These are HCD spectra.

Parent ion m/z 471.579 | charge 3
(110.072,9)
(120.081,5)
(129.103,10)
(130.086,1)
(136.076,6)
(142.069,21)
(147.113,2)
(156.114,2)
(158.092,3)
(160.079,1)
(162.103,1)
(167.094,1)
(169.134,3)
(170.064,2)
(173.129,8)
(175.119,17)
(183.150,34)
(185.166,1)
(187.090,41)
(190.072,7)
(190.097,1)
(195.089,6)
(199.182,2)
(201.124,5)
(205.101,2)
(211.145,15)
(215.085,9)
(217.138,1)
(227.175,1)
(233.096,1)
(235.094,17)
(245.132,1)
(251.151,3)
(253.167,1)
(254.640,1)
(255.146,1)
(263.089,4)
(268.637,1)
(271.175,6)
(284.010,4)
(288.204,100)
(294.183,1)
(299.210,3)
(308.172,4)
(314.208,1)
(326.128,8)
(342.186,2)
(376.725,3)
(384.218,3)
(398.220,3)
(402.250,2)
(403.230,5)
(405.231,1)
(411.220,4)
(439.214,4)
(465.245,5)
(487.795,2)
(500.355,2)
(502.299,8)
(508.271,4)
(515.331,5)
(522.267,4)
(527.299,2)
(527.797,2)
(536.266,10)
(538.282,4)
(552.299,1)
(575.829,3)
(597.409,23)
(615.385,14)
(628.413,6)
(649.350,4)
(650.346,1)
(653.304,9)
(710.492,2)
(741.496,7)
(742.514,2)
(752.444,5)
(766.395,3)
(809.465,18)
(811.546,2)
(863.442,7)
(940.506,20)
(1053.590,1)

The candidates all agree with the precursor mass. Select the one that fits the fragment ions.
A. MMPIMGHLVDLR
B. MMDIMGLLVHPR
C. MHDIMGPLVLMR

The answer is A, MMPIMGHLVDLR. Match counts for b and y ions: 13 for A, 3 for B and 1 for C.

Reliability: 0.99
Peak annotations: 175.119 (y1 +R), 288.204 (y2 +L), 403.230 (y3 +D), 502.299 (y4 +V), 615.385 (y5 +L), 752.444 (y6 +H), 376.725 (y6^2), 809.465 (y7 +G), 940.506 (y8 +M), 1053.590 (y9 +I), 527.299 (y9^2), 575.829 (y10^2 +P), 384.218 (y10^3), 263.089 (b2 +MM), 158.092 (y1-NH3), 271.175 (y2-NH3), 235.094 (a2), 167.094 (GH-CO internal), 183.150 (PI-CO internal), 195.089 (GH internal), 211.145 (PI internal), 217.138 (IM-CO internal), 245.132 (IM internal), 251.151 (HL internal), 308.172 (GHL internal), 326.128 (MGH internal), 342.186 (MPI internal), 439.214 (IMGH internal), 465.245 (HLVD internal), 536.266 (PIMGH internal), 649.350 (PIMGHL internal), 110.072 (immonium H), 527.797 (y9^2+i)